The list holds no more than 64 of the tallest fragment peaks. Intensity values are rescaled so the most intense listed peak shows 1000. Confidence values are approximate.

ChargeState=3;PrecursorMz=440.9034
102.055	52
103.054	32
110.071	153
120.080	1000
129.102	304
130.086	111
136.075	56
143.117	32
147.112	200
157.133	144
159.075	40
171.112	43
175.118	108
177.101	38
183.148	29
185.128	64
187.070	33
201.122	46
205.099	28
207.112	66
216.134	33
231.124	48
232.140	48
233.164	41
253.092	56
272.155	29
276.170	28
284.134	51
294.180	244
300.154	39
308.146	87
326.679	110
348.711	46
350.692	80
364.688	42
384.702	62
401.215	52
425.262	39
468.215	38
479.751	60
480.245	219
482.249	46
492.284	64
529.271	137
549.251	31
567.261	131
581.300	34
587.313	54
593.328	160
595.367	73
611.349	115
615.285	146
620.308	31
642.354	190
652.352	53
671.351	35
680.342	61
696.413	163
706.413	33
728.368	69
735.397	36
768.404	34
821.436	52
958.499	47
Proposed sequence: FSKHDIIGEFK
ID confidence: 0.99
Formula: C62H93N15O17 | Precursor mass error: +0.7 ppm | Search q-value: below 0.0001 | Protein's organism: Homo sapiens | Precursor neutral mass: 1319.688 Da
Labelled peaks: y1 147.11 | y2 294.18 | y4 480.25 | y5 593.33 | y6 706.41 | y7 821.44 | y8 958.50 | y8 2+ 479.75 | y10 2+ 587.31 | b5 615.29 | b5 2+ 308.15 | b6 728.37 | b6 2+ 364.69 | y1-H2O 129.10 | y1-NH3 130.09 | y2-H2O 276.17 | b4-H2O 482.25 | a2 207.11 | int IG-CO 143.12 | int GE-CO 159.08 | int IG 171.11 | int GE 187.07 | int SK 216.13 | int HD 253.09 | int IGE 300.15 | int SKHD 468.22 | E immonium 102.06 | H immonium 110.07 | F immonium 120.08

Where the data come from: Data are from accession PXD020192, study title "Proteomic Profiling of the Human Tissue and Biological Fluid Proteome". This one is from Homo sapiens. Recorded for this sample: material: frontal cortex; clinical group: normal. Protein cleavage by trypsin. Instrument and fragmentation method: Q Exactive HF, HCD.